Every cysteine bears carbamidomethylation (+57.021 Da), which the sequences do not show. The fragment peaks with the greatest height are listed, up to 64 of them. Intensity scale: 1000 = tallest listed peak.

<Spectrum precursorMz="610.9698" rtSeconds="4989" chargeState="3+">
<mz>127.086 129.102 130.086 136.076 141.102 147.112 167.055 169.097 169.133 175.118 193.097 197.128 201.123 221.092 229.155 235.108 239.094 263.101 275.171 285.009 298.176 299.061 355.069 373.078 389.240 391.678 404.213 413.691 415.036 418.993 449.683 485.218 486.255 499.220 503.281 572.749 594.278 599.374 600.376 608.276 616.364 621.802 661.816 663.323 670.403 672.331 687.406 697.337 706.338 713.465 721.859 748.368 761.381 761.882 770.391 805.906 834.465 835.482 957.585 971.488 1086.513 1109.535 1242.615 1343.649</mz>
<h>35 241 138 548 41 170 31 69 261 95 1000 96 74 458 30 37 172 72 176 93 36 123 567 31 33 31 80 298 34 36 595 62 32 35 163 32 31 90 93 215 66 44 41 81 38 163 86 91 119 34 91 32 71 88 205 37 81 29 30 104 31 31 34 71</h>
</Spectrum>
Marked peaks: y1 +K (147.11) | y3 +GA (275.17) | y4 +E (404.21) | y5 +V (503.28) | y6 +I (616.36) | y7 +A (687.41) | y8 +F (834.47) | y10 +D[Cation:Ca]V (1086.51) | y12 +GV (1242.62) | y12²⁺ (621.80) | y13 +T (1343.65) | y13²⁺ (672.33) | y14²⁺ +V (721.86) | y15²⁺ +P (770.39) | y16²⁺ +A (805.91) | b2 +GY (221.09) | y1-H2O (129.10) | y1-NH3 (130.09) | y2-NH3 (201.12) | y5-NH3 (486.26) | y13-H2O²⁺ (663.32) | y15-H2O²⁺ (761.38) | y15-NH3²⁺ (761.88) | a2 (193.10) | internal-AP-CO (141.10) | internal-AP (169.10) | internal-PV-CO (169.13) | internal-PV (197.13) | internal-YA (235.11) | internal-PVT (298.18) | Y immonium (136.08)
Possible sequences:
  GYAPVTGVDVFAIVEGAK + a calcium ion in place of two protons (+37.947 Da) (site open) (highly likely, 90%)
Species: Dreissena polymorpha

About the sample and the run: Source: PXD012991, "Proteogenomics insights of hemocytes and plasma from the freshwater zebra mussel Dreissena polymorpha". In terms of species, the sample is from Dreissena polymorpha. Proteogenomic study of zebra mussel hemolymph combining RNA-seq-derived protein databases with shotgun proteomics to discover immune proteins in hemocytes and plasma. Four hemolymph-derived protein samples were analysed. For digestion, trypsin was used. Instrument: Q Exactive.